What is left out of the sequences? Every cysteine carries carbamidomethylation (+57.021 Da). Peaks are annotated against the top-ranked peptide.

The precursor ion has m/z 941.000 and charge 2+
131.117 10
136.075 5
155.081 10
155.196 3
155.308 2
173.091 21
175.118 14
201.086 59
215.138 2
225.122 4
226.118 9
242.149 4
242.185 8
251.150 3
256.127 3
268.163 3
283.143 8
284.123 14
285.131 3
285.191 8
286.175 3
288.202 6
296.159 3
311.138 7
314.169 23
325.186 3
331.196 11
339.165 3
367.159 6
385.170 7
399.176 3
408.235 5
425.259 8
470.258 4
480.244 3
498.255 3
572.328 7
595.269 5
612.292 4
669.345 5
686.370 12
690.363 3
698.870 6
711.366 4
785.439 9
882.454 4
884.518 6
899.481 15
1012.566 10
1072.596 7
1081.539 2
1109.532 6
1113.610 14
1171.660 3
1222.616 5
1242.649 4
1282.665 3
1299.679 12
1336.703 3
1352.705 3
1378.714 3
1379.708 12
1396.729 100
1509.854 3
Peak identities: no assignments
Matches: no peptide assigned
Precursor neutral mass: 1879.985 Da

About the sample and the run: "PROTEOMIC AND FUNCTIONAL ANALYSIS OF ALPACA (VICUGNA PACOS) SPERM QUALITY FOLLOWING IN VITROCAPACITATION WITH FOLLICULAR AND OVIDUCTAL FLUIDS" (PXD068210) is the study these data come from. Taxonomy: Vicugna pacos. The study asks how follicular fluid and oviductal fluid from the peri-ovulatory female tract shape alpaca sperm capacitation. Pooled sperm were incubated in Fert-TALP alone or with 20% follicular or oviductal fluid, and sperm function and proteomes were compared. The fluids themselves were also profiled. The runs here are duplicate injections of pooled follicular fluid. Recorded for this sample: material: follicular fluid; time: preovulatory (7-9 mm follicles). Peptides were produced with trypsin as the protease. Run on Q Exactive, fragmented with HCD.